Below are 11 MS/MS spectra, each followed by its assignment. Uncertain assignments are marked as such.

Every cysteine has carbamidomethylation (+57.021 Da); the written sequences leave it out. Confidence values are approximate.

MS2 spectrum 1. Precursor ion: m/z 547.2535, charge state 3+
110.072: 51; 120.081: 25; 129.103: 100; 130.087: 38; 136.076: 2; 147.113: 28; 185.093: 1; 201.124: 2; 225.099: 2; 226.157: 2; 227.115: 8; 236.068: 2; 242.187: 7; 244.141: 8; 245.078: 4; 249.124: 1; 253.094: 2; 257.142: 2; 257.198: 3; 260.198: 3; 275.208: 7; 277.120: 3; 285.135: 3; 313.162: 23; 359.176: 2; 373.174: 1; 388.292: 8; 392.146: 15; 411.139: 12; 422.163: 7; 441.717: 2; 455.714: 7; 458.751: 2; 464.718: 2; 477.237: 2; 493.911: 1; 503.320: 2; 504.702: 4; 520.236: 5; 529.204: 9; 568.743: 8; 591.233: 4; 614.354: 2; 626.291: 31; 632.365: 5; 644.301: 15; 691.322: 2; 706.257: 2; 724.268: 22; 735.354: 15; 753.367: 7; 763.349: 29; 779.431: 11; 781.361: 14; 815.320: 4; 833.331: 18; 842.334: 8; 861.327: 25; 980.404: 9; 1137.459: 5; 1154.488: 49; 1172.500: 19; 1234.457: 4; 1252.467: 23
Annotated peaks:
- 147.113: y_1 +K
- 275.208: y_2 +K
- 388.292: y_3 +L
- 503.320: y_4 +D
- 632.365: y_5 +E
- 779.431: y_6 +F
- 458.751: y_7^2 +H
- 244.141: b_2 +SR
- 411.139: b_3 +S(ph)
- 724.268: b_6 +PTD
- 861.327: b_7 +H
- 504.702: b_8^2 +F
- 1252.467: b_10 +ED
- 129.103: y_1-H2O
- 130.087: y_1-NH3
- 257.198: y_2-H2O
- 614.354: y_5-H2O
- 227.115: b_2-NH3
- 313.162: b_3-H3PO4
- 591.233: b_5-H2O
- 626.291: b_6-H3PO4
- 706.257: b_6-H2O
- 763.349: b_7-H3PO4
- 422.163: b_7-H2O^2
- 455.714: b_8-H3PO4^2
- 520.236: b_9-H3PO4^2
- 1154.488: b_10-H3PO4
- 1234.457: b_10-H2O
- 833.331: a_7
- 225.099: int(DH-CO)
- 242.187: int(LK)
- 245.078: int(ED)
- 249.124: int(FE-CO)
- 253.094: int(DH)
- 257.142: int(HF-CO)
- 277.120: int(FE)
- 285.135: int(HF)
- 392.146: int(FED)
- 529.204: int(DHFE)
- 110.072: imm H
- 120.081: imm F
Sequences that fit:
- SRS(ph)PTDHFEDLKK: 99%
Mods: phosphorylation on S3
Explained intensity: 83%
Species: Exaiptasia diaphana
Measured neutral mass: 1638.739 Da
Residues whose order the peaks leave open: S1-R2, P4-D6

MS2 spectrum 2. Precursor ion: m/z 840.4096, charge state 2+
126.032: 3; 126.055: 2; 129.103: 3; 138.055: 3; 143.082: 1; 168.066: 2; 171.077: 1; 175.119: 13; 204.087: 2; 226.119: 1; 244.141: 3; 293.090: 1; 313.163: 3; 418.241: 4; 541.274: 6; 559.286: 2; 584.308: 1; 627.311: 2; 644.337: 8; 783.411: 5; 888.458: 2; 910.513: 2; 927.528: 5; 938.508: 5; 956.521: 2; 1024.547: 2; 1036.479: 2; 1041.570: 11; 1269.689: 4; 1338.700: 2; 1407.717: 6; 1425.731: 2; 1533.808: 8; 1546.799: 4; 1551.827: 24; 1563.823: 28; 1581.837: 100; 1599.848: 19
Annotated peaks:
- 175.119: y_1 +R
- 418.241: y_3 +KD
- 644.337: y_5 +PE
- 927.528: y_8 +GLI
- 1041.570: y_9 +N
- 1269.689: y_11 +LD
- 244.141: b_2 +RS
- 1036.479: b_9
- 627.311: y_5-NH3
- 1024.547: y_9-NH3
- 1338.700: y_12-H3PO4
- 1425.731: y_13-H3PO4
- 313.163: b_3-H3PO4
- 541.274: b_5-H3PO4
- 938.508: b_9-H3PO4
- 1407.717: b_13-H3PO4
Sequences that fit:
- RSS(ph)LDNGLIPEKDR: 95%
Mods: phosphorylation on S3
Explained intensity: 26%
Species: Exaiptasia diaphana
Measured neutral mass: 1678.805 Da
Residues whose order the peaks leave open: R1-S2, L4-D5, G7-I9, P10-E11, K12-D13

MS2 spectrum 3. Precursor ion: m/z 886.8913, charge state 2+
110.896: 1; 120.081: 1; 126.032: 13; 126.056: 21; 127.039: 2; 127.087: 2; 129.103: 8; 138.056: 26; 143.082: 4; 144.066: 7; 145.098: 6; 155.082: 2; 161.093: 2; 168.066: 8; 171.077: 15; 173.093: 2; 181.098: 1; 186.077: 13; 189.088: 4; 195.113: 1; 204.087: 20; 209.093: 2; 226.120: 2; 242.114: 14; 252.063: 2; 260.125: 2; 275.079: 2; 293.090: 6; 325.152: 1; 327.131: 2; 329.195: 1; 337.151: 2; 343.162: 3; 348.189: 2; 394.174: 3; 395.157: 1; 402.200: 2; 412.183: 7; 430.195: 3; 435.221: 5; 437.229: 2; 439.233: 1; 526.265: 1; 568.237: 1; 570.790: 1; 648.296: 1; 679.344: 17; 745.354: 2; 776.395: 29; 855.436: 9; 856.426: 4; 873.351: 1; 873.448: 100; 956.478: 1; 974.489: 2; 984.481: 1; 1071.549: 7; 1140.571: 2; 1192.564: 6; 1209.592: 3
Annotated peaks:
- 348.189: y_3 +SNK
- 435.221: y_4 +S
- 679.344: y_6 +PF
- 776.395: y_7 +P
- 873.448: y_8 +P
- 437.229: y_8^2
- 974.489: y_9 +T
- 1071.549: y_10 +P
- 189.088: b_2 +ST
- 260.125: b_3 +A
- 129.103: y_1-H2O
- 855.436: y_8-H2O
- 856.426: y_8-NH3
- 956.478: y_9-H2O
- 1140.571: y_11-H3PO4
- 570.790: y_11-H3PO4^2
- 171.077: b_2-H2O
- 242.114: b_3-H2O
- 343.162: b_4-H2O
- 430.195: b_5-H2O
- 161.093: a_2
- 145.098: int(TA-CO)
- 155.082: int(TA-H2O)
- 173.093: int(TA)
- 195.113: int(PP)
- 439.233: int(PPPF)
- 526.265: int(PPPFS)
- 120.081: imm F
Sequences that fit:
- STATSSS(ph)PTPPPFSSNK: 95%
Mods: phosphorylation on S7
Explained intensity: 60%
Species: Exaiptasia diaphana
Measured neutral mass: 1771.768 Da
Residues whose order the peaks leave open: S1-T2, T4-S7, P12-F13, S15-K17

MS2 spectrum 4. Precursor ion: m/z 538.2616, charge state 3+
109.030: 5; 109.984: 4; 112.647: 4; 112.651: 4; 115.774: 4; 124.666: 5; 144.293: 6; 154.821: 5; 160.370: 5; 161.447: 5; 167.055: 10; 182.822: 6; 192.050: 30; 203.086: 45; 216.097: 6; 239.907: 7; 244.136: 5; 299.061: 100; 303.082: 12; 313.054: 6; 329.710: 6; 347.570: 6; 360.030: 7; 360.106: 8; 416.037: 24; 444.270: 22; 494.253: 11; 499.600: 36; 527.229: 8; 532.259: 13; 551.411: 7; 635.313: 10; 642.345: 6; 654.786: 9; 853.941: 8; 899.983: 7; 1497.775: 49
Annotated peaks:
- 444.270: y_7^2
- 635.313: y_10^2 +S(ph)QS
- 216.097: b_2 +QS
- 532.259: precursor-H2O^3
Sequences that fit:
- QSQS(ph)QSPPKHRPR: 45%
- QSQSQS(ph)PPKHRPR: 45%
These differ only in where the modification sits.
Measured neutral mass: 1611.763 Da

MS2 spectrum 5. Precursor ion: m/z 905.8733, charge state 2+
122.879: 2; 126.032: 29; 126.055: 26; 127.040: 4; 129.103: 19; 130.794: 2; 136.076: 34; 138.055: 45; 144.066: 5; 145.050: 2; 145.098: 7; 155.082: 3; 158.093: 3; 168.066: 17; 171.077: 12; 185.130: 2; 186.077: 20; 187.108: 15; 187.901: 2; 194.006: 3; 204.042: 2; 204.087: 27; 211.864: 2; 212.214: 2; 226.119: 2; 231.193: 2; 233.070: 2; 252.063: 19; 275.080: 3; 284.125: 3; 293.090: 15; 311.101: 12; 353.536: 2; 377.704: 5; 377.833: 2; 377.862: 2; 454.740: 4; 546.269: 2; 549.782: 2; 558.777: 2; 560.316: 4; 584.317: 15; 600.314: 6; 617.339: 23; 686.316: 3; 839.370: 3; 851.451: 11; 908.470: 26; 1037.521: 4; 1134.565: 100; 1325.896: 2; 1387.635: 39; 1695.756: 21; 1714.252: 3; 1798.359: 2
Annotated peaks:
- 560.316: y_5
- 617.339: y_6 +G
- 851.451: y_8 +PH
- 908.470: y_9 +G
- 454.740: y_9^2
- 1037.521: y_10 +E
- 1134.565: y_11 +P
- 158.093: y_1-NH3
- 600.314: y_6-NH3
- 558.777: y_11-H2O^2
- 284.125: int(PEG)
- 136.076: imm Y
Sequences that fit:
- S(ph)GYSSDPEGPHGGTLNR: 40%
- SGYS(ph)SDPEGPHGGTLNR: 20%
- SGYSS(ph)DPEGPHGGTLNR: 20%
- SGY(ph)SSDPEGPHGGTLNR: 10%
These differ only in where the modification sits.
Measured neutral mass: 1809.732 Da

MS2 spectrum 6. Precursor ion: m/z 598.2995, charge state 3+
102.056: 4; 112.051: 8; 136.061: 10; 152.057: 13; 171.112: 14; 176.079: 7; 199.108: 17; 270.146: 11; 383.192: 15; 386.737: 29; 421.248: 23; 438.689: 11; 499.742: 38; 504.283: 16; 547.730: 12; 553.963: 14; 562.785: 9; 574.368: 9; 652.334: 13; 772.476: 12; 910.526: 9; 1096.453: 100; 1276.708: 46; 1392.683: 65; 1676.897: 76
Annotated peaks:
- 574.368: y_5
- 386.737: y_7^2 +PT
- 1392.683: y_13
- 199.108: b_2 +TP
- 421.248: y_8-H3PO4^2
- 383.192: b_4-H2O
- 652.334: b_7-H2O
- 171.112: a_2
- 270.146: int(TPA)
Sequences that fit:
- TPTTPATPSS(ph)PTGTLKR: 70%
- TPTTPAT(ph)PSSPTGTLKR: 5%
- TPTT(ph)PATPSSPTGTLKR: 5%
- none of these: 20%
These differ only in where the modification sits.
Species: Exaiptasia diaphana
Measured neutral mass: 1791.877 Da

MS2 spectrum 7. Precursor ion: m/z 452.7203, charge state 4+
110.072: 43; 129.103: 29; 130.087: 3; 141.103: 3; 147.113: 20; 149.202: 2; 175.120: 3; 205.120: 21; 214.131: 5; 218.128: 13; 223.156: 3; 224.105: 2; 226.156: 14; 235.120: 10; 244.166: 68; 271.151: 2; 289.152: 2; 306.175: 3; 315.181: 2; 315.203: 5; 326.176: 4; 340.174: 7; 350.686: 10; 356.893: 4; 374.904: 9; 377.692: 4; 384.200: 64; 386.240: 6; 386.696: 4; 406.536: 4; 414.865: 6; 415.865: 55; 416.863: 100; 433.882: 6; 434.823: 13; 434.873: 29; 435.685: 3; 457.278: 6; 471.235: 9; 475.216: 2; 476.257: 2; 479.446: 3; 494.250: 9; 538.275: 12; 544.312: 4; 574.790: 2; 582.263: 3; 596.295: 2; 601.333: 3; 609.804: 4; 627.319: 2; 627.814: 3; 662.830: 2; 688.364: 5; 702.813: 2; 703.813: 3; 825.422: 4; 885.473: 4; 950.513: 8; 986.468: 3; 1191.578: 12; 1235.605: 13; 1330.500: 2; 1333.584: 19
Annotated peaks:
- 147.113: y_1 +K
- 244.166: y_2 +P
- 315.203: y_3 +A
- 386.240: y_4 +A
- 457.278: y_5 +A
- 544.312: y_6 +S
- 601.333: y_7 +G
- 688.364: y_8 +S
- 825.422: y_9 +H
- 214.131: b_2 +RG
- 315.181: b_3 +T
- 435.685: b_8^2
- 129.103: y_1-H2O
- 130.087: y_1-NH3
- 226.156: y_2-H2O
- 384.200: b_4-H3PO4
- 386.696: b_8-H3PO4^2
- 885.473: b_9-H3PO4
- 1333.584: b_13-H2O
- 662.830: b_14-H3PO4^2
- 702.813: b_14-H2O^2
- 110.072: imm H
Sequences that fit:
- RGTS(ph)PGPHLHSGSAAAPK: 98%
Mods: phosphorylation on S4
Explained intensity: 43%
Species: Exaiptasia diaphana
Measured neutral mass: 1806.852 Da
Residues whose order the peaks leave open: R1-G2, S4-H8

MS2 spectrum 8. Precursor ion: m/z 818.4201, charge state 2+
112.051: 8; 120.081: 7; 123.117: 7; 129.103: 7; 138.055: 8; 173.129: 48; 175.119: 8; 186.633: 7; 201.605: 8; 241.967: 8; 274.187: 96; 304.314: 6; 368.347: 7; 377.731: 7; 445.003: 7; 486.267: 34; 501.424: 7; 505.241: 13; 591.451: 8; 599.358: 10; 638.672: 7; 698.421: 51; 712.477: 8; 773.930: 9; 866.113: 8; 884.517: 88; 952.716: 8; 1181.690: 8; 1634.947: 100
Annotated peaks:
- 175.119: y_1 +R
- 274.187: y_2 +V
- 486.267: y_4 +PD
- 698.421: y_6 +VL
- 884.517: y_8 +SV
- 1181.690: y_11 +PSL
- 173.129: a_2
Sequences that fit:
- SISS(ph)PSLSVVLPDVR: 55%
- S(ph)ISSPSLSVVLPDVR: 30%
- SIS(ph)SPSLSVVLPDVR: 10%
These differ only in where the modification sits.
Species: Exaiptasia diaphana
Measured neutral mass: 1634.826 Da

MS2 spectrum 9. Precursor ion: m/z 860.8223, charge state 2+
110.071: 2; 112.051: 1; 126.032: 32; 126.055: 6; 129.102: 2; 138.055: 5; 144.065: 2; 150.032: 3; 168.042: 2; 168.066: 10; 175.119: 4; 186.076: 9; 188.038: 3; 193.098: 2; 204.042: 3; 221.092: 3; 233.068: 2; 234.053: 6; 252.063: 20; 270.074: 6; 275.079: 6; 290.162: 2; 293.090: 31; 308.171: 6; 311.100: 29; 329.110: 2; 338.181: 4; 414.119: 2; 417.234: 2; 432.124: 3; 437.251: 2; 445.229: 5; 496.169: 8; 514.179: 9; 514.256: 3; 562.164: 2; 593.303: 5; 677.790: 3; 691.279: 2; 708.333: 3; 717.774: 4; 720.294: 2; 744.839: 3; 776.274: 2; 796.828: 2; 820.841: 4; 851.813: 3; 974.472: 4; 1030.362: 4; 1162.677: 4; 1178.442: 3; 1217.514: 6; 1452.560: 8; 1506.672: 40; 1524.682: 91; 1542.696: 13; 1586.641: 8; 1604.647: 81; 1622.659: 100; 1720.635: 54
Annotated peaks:
- 175.119: y_1 +R
- 338.181: y_2 +Y
- 437.251: y_3 +V
- 691.279: y_5 +S(ph)S
- 308.171: b_3 +IGH
- 445.229: b_4 +H
- 1030.362: b_9
- 593.303: y_5-H3PO4
- 708.333: y_6-H3PO4
- 496.169: y_8-NH3^2
- 1178.442: y_10-H3PO4
- 1452.560: y_12-H3PO4
- 290.162: b_3-H2O
- 514.256: b_5-H3PO4
- 417.234: a_4
- 851.813: precursor-H2O^2
- 1720.635: precursor
- 110.071: imm H
Sequences that fit:
- IGHHS(ph)TSDDS(ph)SVYR: 45%
- IGHHS(ph)TSDDSS(ph)VYR: 40%
- none of these: 15%
These differ only in where the modification sits.
Measured neutral mass: 1719.630 Da

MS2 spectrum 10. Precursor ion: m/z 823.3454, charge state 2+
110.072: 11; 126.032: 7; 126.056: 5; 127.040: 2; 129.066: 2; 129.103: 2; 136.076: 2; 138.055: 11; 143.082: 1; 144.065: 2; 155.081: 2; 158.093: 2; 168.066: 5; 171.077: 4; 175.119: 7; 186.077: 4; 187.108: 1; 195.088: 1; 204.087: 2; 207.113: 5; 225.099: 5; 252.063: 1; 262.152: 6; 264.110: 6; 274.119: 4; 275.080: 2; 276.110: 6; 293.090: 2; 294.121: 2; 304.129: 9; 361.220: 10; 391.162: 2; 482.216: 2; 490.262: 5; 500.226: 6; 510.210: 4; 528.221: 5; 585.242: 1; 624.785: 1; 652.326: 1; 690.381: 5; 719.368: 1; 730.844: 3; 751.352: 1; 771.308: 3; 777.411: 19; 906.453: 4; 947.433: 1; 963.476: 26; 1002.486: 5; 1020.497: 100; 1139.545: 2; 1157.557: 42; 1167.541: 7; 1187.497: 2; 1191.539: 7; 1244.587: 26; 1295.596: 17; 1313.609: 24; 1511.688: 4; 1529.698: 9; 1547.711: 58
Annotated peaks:
- 175.119: y_1 +R
- 262.152: y_2 +S
- 361.220: y_3 +V
- 490.262: y_4 +E
- 690.381: y_6 +SL
- 777.411: y_7 +S
- 906.453: y_8 +E
- 963.476: y_9 +G
- 1020.497: y_10 +G
- 1157.557: y_11 +H
- 1244.587: y_12 +S
- 158.093: y_1-NH3
- 1002.486: y_10-H2O
- 1139.545: y_11-H2O
- 1313.609: y_13-H3PO4
- 730.844: y_14-H3PO4^2
- 304.129: b_3-H3PO4
- 391.162: b_4-H3PO4
- 528.221: b_5-H3PO4
- 585.242: b_6-H3PO4
- 771.308: b_8-H3PO4
- 1187.497: b_12-H3PO4
- 207.113: a_2
- 187.108: int(VS)
- 195.088: int(HG)
- 225.099: int(SH)
- 110.072: imm H
Sequences that fit:
- SFS(ph)SHGGESSLEVSR: 85%
- S(ph)FSSHGGESSLEVSR: 10%
These differ only in where the modification sits.
Mods: phosphorylation on S3
Explained intensity: 63%
Species: Exaiptasia diaphana
Measured neutral mass: 1644.676 Da
Residues whose order the peaks leave open: S1-S3, S10-L11

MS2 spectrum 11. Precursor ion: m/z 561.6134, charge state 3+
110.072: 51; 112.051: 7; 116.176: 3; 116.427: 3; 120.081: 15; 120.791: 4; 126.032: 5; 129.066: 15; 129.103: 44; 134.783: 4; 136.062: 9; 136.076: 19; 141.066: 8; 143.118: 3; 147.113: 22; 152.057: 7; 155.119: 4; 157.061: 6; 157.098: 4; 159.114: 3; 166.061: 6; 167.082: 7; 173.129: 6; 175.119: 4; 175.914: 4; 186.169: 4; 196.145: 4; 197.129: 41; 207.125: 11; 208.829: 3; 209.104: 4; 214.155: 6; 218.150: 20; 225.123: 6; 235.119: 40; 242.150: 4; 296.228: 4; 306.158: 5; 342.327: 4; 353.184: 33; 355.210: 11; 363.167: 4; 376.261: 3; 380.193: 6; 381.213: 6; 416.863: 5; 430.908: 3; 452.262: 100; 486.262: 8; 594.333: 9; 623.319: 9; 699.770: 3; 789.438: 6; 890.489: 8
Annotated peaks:
- 147.113: y_1 +K
- 218.150: y_2 +A
- 355.210: y_3 +H
- 452.262: y_4 +P
- 789.438: y_7 +SHI
- 890.489: y_8 +T
- 594.333: y_11^2 +PSL
- 242.150: b_2 +QL
- 129.103: y_1-H2O
- 225.123: b_2-NH3
- 214.155: a_2
- 306.158: int(PHA)
- 623.319: int(PSLTSH)
- 110.072: imm H
Sequences that fit:
- QLSS(ph)PSLTSHIPHAK: 75%
- QLS(ph)SPSLTSHIPHAK: 20%
These differ only in where the modification sits.
Species: Exaiptasia diaphana
Measured neutral mass: 1681.818 Da

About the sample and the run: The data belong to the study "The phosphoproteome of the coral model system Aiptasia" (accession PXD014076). Organism of origin: Exaiptasia diaphana. Digestion was done with trypsin. Multiply charged fragments may be listed at their singly charged m/z, since the data were charge-deconvoluted.